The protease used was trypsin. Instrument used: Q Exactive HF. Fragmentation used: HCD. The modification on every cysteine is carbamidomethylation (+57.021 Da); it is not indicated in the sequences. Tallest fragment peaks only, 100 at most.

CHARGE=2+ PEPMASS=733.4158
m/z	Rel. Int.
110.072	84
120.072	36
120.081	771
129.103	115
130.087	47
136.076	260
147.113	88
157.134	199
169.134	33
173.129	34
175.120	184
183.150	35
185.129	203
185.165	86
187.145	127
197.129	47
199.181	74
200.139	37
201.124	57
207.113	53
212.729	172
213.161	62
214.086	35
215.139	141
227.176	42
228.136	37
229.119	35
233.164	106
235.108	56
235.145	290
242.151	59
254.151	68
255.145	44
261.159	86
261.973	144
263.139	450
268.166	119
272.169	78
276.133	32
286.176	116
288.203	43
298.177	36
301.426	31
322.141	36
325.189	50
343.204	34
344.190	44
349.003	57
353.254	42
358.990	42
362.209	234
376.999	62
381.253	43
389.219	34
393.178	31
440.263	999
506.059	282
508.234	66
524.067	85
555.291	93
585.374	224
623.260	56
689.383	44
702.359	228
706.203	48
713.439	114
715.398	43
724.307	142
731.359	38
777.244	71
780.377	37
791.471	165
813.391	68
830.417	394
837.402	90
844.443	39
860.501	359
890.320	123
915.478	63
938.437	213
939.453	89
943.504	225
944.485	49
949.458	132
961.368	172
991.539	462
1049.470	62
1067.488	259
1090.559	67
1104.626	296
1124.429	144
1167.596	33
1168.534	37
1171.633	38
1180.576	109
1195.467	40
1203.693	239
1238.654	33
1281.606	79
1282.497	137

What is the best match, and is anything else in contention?
YVVIMFQPVTLR, 99%

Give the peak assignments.
m/z 175.120: y1
m/z 288.203: y2
m/z 585.374: y5
m/z 713.439: y6
m/z 860.501: y7
m/z 991.539: y8
m/z 1104.626: y9
m/z 1203.693: y10
m/z 263.139: b2
m/z 362.209: b3
m/z 235.145: a2
m/z 298.177: internal-PVT
m/z 325.189: internal-QPV
m/z 120.081: F immonium
m/z 136.076: Y immonium

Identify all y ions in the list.
y1, y2, y5, y6, y7, y8, y9 and y10.